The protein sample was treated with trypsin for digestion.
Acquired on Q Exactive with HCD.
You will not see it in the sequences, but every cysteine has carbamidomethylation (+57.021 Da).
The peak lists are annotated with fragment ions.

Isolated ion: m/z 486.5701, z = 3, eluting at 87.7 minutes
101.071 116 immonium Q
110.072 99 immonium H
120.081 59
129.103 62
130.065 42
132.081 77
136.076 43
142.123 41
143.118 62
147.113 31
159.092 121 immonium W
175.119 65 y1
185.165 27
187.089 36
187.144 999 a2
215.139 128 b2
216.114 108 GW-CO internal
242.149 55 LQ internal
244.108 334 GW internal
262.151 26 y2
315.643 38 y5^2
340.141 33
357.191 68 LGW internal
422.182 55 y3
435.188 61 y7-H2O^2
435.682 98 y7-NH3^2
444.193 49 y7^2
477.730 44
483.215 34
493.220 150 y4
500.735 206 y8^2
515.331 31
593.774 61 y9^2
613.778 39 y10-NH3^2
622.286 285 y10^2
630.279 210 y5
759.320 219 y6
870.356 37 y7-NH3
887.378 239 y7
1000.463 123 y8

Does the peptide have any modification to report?
No, none to report.

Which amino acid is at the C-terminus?
Arginine (R).

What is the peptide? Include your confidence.
TLGWLQEHACSR
Est. probability: 0.99

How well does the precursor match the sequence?
Computed m/z 486.5700, giving +0.2 ppm error.

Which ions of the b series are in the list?
b2.

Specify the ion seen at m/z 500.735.
You are looking at y8^2 at m/z 500.735, which corresponds to the last 8 residues (LQEHACSR), charge 2+.